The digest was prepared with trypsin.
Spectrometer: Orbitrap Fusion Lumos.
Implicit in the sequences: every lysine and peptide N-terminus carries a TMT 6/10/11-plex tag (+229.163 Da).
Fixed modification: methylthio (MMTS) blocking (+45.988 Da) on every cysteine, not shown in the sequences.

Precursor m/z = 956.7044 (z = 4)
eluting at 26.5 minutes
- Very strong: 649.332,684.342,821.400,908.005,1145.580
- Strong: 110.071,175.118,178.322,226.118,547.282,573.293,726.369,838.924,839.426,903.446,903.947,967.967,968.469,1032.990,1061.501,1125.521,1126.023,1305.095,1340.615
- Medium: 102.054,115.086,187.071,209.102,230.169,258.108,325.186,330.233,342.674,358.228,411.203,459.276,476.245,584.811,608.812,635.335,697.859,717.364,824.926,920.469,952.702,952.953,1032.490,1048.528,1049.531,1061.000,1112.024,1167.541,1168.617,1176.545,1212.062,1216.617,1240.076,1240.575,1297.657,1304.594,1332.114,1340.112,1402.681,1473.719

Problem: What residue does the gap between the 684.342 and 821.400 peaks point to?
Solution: Difference 137.058, in line with histidine (H) (residue mass 137.059).

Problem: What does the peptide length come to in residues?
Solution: Number of residues: 33.

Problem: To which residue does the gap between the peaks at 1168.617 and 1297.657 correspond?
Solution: Observed difference: 129.040. Matching residue: glutamate (E). Residue mass: 129.043.

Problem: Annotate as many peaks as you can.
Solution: 175.118 is y1 +R, 476.245 is y4 +ATE, 547.282 is y5 +A, 684.342 is y6 +H, 342.674 is y6++, 821.400 is y7 +H, 411.203 is y7++, 920.469 is y8 +V, 1048.528 is y9 +Q, 1145.580 is y10 +P, 573.293 is y10++, 1216.617 is y11 +A, 608.812 is y11++, 1402.681 is y13 +GE, 1473.719 is y14 +A, 358.228 is b1 +Q, 459.276 is b2 +T, 1168.617 is b8, 584.811 is b8++, 1297.657 is b9 +E, 649.332 is b9++, 697.859 is b10++ +P, 726.369 is b11++ +G, 838.924 is b13++ +PQ, 903.446 is b14++ +E, 967.967 is b15++ +E, 1032.490 is b16++ +E, 1061.000 is b17++ +G, 1125.521 is b18++ +E, 1240.076 is b21++ +TAG, 1304.594 is b22++ +E, 1340.112 is b23++ +A, 717.364 is b11-H2O++, 1167.541 is b19-NH3++, 330.233 is a1, 187.071 is int. EG, 209.102 is int. HA, 226.118 is int. PQ, 258.108 is int. QE, 325.186 is int. PQV, 102.054 is Imm-E, 110.071 is Imm-H, 230.169 is tag ion, 839.426 is b13++ 13C, 903.947 is b14++ 13C, 968.469 is b15++ 13C, 1032.990 is b16++ 13C, 1049.531 is y9 13C, 1061.501 is b17++ 13C, 1126.023 is b18++ 13C, 1240.575 is b21++ 13C, 1305.095 is b22++ 13C

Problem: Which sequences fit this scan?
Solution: QTPERPTEEPGPQEEEGETAGEAPQVHHAATER (0.99)

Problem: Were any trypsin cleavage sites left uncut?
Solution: Missed sites: 0.

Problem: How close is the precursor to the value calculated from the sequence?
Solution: Computed m/z 956.7044, giving 0.0 ppm error.

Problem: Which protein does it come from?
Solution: Spectrin beta chain, erythrocytic (Sptb, P15508), residues 2071 to 2103.

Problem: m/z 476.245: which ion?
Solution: mz=476.245; ion=y4; description=the last 4 residues (ATER), charge 1+